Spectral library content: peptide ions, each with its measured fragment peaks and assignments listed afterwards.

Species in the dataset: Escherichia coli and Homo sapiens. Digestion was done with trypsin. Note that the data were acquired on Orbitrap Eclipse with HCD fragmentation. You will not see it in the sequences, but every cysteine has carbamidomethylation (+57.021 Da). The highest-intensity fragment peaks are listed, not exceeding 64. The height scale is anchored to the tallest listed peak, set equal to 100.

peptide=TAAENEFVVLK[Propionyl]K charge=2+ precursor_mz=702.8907
110.071; 4
120.081; 9 imm. F
129.102; 14 y1-H2O
130.086; 6 y1-NH3
136.076; 7
140.107; 12
143.118; 3
145.097; 10 a2
147.113; 11 y1
159.092; 3
171.113; 6
173.092; 13 b2
175.119; 18
199.108; 4
201.087; 4
201.123; 4
215.139; 3
225.123; 3
244.093; 3
244.129; 5 b3
247.075; 4
260.197; 4
315.203; 3
327.166; 4
331.234; 9 y2
360.159; 6
370.209; 5
401.214; 7
425.203; 4
427.764; 7
444.318; 7 y3
470.188; 3 b5-NH3
543.387; 7 y4
561.812; 3
582.823; 3
591.336; 7
609.846; 5
618.851; 4
630.857; 4
631.349; 36
639.861; 100
642.454; 3 y5
670.047; 4
672.355; 4
763.443; 3
784.357; 3
789.522; 6 y6
803.444; 4
804.447; 4
842.417; 10
874.482; 3
919.526; 4
931.425; 4
932.512; 6
933.514; 7
1005.570; 3
1016.550; 4
1032.584; 4
1034.559; 3
1104.596; 3
1129.631; 3
1164.632; 6
1181.660; 7
1231.662; 6
Confidence in the match: 0.90

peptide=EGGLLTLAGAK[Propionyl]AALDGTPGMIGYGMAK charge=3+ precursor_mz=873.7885
120.080; 29
129.102; 17 y1-H2O
136.075; 17 imm. Y
140.107; 57
143.118; 11
147.112; 11 y1
157.133; 8
171.112; 9
175.119; 11
181.550; 47
183.148; 9
201.123; 11 y2-NH3
218.149; 10 y2
228.134; 13 int GGL
242.150; 11 int LAG
244.092; 13 b3
256.165; 9 int AAL
261.159; 8
272.175; 9
311.171; 18
313.187; 14 int GAK[Propionyl]
329.181; 10 a4
339.165; 10 b4-H2O
341.217; 14 int GGLL
357.177; 10 b4
384.224; 12 int AGAK[Propionyl]
406.211; 13 y4
440.214; 12
442.266; 11
455.261; 12
512.751; 30 y10++
534.306; 10 b11++
553.298; 11 b6-H2O
569.275; 10 y5
626.296; 31 y6
737.420; 9 b8-H2O
739.380; 18 y7
812.435; 10
814.458; 16
871.001; 20
883.488; 8 b10
900.510; 8
927.443; 13 y9
944.533; 27
1006.485; 8
1024.494; 100 y10
1036.597; 19
1058.558; 10
1059.058; 15
1073.542; 10
1087.119; 14
1087.620; 27
1151.639; 18
1182.562; 16 y12
1225.674; 9
1243.585; 9
1279.582; 10 y13-H2O
1297.588; 21 y13
1374.630; 9
1384.718; 10
1410.675; 11 y14
1411.675; 11 y14 M+1
1417.722; 8
1534.742; 8 y16-H2O
Confidence in the match: 0.90

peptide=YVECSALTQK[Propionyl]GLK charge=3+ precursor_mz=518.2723
101.071; 2 imm. Q
103.123; 3
120.081; 6
129.102; 12 y1-H2O
130.086; 3 y1-NH3
136.076; 12 imm. Y
140.107; 8
145.097; 4
147.113; 8 y1
157.134; 4
173.092; 4
174.160; 17
175.119; 6
185.129; 2
187.144; 2
207.113; 7
215.139; 2
235.108; 2
235.144; 11 a2
242.150; 3
255.146; 9
260.197; 4 y2
263.139; 4 b2
272.172; 5
281.052; 2
286.176; 3 int ALT
299.062; 8
317.219; 4 y3
392.182; 2 b3
402.213; 6
415.037; 3
429.260; 5
430.140; 2
434.233; 2
447.270; 100
489.281; 3
489.782; 5
501.340; 7 y4
509.275; 4
521.317; 3
545.322; 2
595.320; 5
595.822; 14
612.373; 3 y5-NH3
629.398; 5 y5
637.318; 4
651.339; 3
659.851; 4
694.376; 2
710.281; 2 b6
717.451; 3
730.446; 19 y6
750.400; 8
751.399; 16
760.438; 2
794.408; 2
795.414; 3
825.519; 3 y7-H2O
843.529; 6 y7
850.472; 2
851.472; 4
864.495; 5
922.512; 4
983.586; 2 y9-H2O
Confidence in the match: 0.90

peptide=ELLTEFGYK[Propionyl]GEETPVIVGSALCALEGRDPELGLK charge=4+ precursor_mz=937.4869
120.081; 16 imm. F
129.102; 10 y1-H2O
136.075; 17 imm. Y
140.107; 35
147.112; 8 y1
169.133; 29 int PV-CO
175.119; 9
181.547; 29
185.165; 10
187.071; 10 int GE
197.128; 42 int PV
215.139; 27 a2
227.175; 12 int LL
231.097; 9 int TE
242.150; 12 int K[Propionyl]G
243.134; 28 b2
310.213; 24 int PVI
317.218; 12 y3
371.193; 9 int K[Propionyl]GE
405.213; 9 int GYK[Propionyl]
409.281; 8 int PVIV
421.244; 11
430.303; 12 y4
500.234; 9 int K[Propionyl]GEE
550.289; 10
568.299; 9 b5-H2O
656.398; 54 y6
726.376; 10
729.374; 9 y13++
732.069; 18 y21+++
772.392; 8 b7-H2O
785.918; 9 y14++
821.438; 8 y15++
864.952; 17 y16++
893.462; 100 y17++
942.997; 58 y18++
953.463; 9 b8
984.542; 13 y9
999.539; 47 y19++
1049.073; 10 y20++
1049.569; 18 y20++ M+1
1088.579; 8
1089.069; 43
1097.598; 87 y21++
1113.610; 8
1119.573; 9 b9-H2O
1130.531; 14
1137.583; 14 b9
1148.124; 17 y22++
1179.589; 8
1180.590; 10
1181.596; 12
1212.645; 17 y23++
1226.669; 25 y11
1236.663; 8
1237.164; 17
1297.695; 10
1305.677; 20 y25++
1323.645; 9 b11
1356.203; 9
1357.201; 11
1457.744; 8 y13
1538.797; 11
1553.726; 9 b13
Confidence in the match: 0.90